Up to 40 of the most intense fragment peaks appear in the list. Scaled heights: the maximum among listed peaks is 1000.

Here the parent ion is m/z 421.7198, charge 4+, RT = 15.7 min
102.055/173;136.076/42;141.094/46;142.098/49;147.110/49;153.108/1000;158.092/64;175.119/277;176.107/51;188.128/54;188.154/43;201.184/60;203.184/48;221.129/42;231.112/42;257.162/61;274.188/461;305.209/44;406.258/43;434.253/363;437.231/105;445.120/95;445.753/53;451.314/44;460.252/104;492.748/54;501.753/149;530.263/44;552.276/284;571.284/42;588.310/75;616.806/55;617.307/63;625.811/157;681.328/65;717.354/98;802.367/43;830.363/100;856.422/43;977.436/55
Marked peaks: y1 +R = 175.119; y2 +V = 274.188; y4 +GE = 460.252; y5 +Q = 588.310; y6 +E = 717.354; y7^2 +R = 437.231; y8^2 +E = 501.753; y9^2 +T = 552.276; y10^2 +F = 625.811; b1 +(itraq8)-E = 434.253; y1-17 = 158.092; y2-17 = 257.162; y5-17 = 571.284; y7-17 = 856.422; y8-18^2 = 492.748; y10-18^2 = 616.806; a1 = 406.258; Imm-E = 102.055; whole tag = 305.209; y10-18^2 13C = 617.307
Proposed peptides:
1. (itraq8)-EFTEREQGEVR	confident
Mods: an iTRAQ 8-plex tag on the N-terminus
Chemical formula: C64[13C]7H114N21[15N]O25
Theoretical neutral mass: 1682.8531 Da
Precursor mass error: -1.8 ppm
Bonds covered: 9 of 10
Protein match: Ubiquitin carboxyl-terminal hydrolase isozyme L1 (Uchl1, Q00981)
Precursor neutral mass: 1682.850 Da

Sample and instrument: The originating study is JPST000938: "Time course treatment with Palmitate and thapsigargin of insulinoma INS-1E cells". The sample was obtained from Rattus rattus. Sample details: material: INS-1E insulinoma cells; strain: INS-1E. Cleaved with trypsin. Spectra were recorded on LTQ Orbitrap Velos using HCD fragmentation.